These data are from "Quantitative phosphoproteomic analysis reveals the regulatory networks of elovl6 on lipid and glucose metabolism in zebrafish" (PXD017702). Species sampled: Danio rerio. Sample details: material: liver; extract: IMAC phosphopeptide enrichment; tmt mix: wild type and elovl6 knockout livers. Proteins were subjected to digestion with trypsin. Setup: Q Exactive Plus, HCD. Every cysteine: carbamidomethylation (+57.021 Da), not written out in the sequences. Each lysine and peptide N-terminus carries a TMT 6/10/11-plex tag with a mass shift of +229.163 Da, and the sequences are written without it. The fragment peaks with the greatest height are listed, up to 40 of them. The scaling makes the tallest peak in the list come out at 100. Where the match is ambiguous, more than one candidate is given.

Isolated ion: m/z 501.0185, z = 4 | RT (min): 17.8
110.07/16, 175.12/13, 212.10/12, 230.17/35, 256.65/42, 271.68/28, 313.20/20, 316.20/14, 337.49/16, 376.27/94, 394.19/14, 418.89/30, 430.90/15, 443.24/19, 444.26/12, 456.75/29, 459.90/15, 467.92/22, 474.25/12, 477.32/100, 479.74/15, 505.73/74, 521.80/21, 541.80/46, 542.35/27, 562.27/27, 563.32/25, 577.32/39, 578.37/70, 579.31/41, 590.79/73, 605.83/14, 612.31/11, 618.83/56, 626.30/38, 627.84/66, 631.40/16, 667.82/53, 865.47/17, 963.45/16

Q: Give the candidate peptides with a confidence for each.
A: RRS(+79.97)GEDIGATATTK
Probability: 99%

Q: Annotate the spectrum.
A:
  230.17 tag ion
  316.20 y4-H2O++
  337.49 b6+++
  376.27 y1+
  394.19 b8+++
  456.75 b6-H3PO4++
  477.32 y2+
  505.73 b6++
  541.80 b8-H3PO4++
  562.27 b7++
  577.32 b9-H3PO4++
  578.37 y3+
  590.79 b8++
  626.30 b9++
  627.84 b10-H3PO4++
  631.40 y4-H2O+
  667.82 b10-H2O++

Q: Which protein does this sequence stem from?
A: Apoptosis inhibitor 5 (api5, R4GDP5), residues 459 to 472.

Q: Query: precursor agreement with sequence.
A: Calculation gives m/z 501.0187, hence an error of -0.4 ppm.

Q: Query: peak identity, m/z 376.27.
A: The peak at m/z 376.27 comes from y1+, that is, the last residue (K), charge 1+.